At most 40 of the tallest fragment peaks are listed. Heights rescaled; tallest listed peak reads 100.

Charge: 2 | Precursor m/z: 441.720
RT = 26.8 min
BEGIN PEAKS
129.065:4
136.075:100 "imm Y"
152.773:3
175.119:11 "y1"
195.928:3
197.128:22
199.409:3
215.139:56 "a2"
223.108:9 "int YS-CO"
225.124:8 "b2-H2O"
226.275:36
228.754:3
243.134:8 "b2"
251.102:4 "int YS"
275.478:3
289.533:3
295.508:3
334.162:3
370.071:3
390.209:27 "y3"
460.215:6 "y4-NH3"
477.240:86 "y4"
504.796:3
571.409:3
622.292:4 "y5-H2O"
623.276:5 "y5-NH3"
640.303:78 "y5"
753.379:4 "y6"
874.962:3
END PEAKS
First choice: ELYSSQR
Estimated probability: 0.99
Mods: none; Calculated mass: 881.4243 Da; Intensity explained: 80%; Bonds covered: 5 of 6; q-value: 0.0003; Source protein: Eukaryotic translation initiation factor 3 subunit B (CHLRE_03g190100v5, A8IRV6); Protein's organism: Chlamydomonas reinhardtii

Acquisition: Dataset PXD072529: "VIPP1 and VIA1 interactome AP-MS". Species in the dataset: Synechocystis sp. PCC 6803 and Chlamydomonas reinhardtii. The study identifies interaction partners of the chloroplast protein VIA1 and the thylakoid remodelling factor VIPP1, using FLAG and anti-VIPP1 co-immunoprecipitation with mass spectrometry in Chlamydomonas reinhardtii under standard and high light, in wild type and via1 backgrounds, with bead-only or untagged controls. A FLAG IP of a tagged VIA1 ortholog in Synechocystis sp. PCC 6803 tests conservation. Experimental condition: extract: co-immunoprecipitation eluate, in-gel trypsin digest. Digestion of the proteins employed trypsin. Method used for fragmentation: HCD.